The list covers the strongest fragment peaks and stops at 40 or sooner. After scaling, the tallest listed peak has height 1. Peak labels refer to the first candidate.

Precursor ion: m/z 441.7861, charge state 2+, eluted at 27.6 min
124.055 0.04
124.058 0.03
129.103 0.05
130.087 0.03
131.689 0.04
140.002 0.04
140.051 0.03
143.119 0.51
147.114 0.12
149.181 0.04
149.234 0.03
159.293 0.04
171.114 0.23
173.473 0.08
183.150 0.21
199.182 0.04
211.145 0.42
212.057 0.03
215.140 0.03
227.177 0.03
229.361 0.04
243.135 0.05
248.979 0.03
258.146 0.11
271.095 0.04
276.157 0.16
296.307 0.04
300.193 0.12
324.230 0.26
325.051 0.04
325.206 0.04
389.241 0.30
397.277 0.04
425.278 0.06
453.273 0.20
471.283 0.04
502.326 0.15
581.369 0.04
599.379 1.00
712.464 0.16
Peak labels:
m/z 599.379: y5
m/z 143.119: a2
m/z 211.145: IP internal
m/z 389.241: y3
m/z 324.230: LIP internal
m/z 171.114: b2
m/z 183.150: IP-CO internal
m/z 453.273: PLLE internal
m/z 276.157: y2
m/z 712.464: y6
m/z 502.326: y4
m/z 300.193: y5 2+
m/z 147.114: y1
m/z 258.146: y2-H2O
m/z 129.103: y1-H2O
m/z 243.135: LE internal
m/z 581.369: y5-H2O
m/z 199.182: LI-CO internal
m/z 130.087: y1-NH3
m/z 215.140: LE-CO internal
m/z 227.177: LI internal
Proposed sequence: GLIPLLEK
Conf.: 0.99
Other possibilities: nothing close
Modifications: none; Monoisotopic mass: 881.5586 Da; Precursor error: -1.1 ppm; Share of listed intensity explained: 85%; Cleavages seen: 6 of 7; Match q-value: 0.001; Protein: Nucleotide excision repair protein, with UvrB/UvrC motif (KsCSTR_14770, Q1Q1F0); Protein's organism: Kuenenia stuttgartiensis; Order taken from the database: G1-L2

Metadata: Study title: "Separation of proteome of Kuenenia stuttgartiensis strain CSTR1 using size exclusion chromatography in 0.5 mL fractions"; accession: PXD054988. Sample origin: Candidatus Kuenenia stuttgartensis. Sample conditions: run type: fraction series; strain: CSTR1; material: cell extract; extract: size exclusion fraction F18 (0.5 mL); fraction: F18. Enzymatic digestion was performed using trypsin. The spectra come from Orbitrap Fusion, and fragmentation was by HCD.